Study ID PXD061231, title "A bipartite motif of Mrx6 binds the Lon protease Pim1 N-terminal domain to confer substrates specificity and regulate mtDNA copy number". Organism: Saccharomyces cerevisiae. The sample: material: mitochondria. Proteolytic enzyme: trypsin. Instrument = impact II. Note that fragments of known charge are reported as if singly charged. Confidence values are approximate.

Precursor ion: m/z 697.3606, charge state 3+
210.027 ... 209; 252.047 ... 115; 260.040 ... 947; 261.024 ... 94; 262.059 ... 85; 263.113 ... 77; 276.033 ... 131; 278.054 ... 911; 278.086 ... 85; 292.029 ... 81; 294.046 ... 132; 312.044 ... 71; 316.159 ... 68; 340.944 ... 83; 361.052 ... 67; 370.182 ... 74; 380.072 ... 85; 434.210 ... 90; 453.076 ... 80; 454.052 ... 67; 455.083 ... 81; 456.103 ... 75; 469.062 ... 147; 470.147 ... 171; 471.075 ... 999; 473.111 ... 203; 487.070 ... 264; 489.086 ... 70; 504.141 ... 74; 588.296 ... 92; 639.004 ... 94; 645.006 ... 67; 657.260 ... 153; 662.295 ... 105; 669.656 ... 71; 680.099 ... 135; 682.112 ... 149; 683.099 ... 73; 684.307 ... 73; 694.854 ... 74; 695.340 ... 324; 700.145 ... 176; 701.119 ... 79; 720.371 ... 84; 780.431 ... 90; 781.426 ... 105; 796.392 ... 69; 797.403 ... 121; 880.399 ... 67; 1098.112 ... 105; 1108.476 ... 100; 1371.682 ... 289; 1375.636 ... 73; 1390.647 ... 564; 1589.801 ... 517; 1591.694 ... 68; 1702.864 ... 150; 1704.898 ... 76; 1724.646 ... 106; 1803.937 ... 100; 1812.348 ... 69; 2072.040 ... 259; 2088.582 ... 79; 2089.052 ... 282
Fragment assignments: 695.340 y12^2+, 1589.801 y14 +SI, 1702.864 y15 +L, 1803.937 y16 +T, 588.296 b6, 1371.682 y12-H2O
Best match: TGQTLSISNATWQSTPNRK - 90%
Chemical formula: C88H144N28O31
Calculated monoisotopic mass: 2089.0552 Da
Matched intensity: 14%
Bonds covered: 5 of 18
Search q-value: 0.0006
Protein: Asparagine--tRNA ligase, mitochondrial (SLM5, P25345)
Location: 83-101
Taxon: Saccharomyces cerevisiae
Order taken from the database: T1-Q3, S8-K19